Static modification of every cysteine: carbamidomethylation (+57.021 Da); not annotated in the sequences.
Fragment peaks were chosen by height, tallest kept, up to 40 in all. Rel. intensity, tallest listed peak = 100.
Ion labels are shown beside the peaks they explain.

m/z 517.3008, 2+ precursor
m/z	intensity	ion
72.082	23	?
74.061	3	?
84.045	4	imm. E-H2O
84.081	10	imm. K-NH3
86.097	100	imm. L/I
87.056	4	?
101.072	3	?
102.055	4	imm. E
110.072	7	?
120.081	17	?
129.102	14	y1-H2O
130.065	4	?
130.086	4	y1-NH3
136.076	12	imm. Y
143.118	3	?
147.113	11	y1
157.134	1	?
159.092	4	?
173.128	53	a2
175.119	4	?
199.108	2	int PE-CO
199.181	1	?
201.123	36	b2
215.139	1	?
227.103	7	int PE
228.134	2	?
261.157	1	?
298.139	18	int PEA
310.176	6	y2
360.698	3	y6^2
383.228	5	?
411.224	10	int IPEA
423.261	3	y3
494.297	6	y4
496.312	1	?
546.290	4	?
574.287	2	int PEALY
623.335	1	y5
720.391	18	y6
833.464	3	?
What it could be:
1) SLIPEALYK [99%]
Cleavages seen: 7 of 8
Residues the ladder does not order: S1-L2

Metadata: The sample originates from Glycine max. Conditions of this sample: material: leaf; setting: growth chamber, vermiculite; time: 28 days after planting. Cleaved with trypsin. Spectra from Q Exactive HF.